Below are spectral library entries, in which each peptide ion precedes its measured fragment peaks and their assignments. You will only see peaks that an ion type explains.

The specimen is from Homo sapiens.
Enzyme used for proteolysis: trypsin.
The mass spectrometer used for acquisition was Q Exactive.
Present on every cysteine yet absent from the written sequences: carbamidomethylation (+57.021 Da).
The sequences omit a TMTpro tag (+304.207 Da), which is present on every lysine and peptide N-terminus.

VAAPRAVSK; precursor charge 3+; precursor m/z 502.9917
• 404.286, 595 = b1+
• 538.352, 898 = y2+
• 546.359, 999 = b3+
• 637.420, 593 = y3+
• 708.458, 470 = y4+
Match confidence: 99%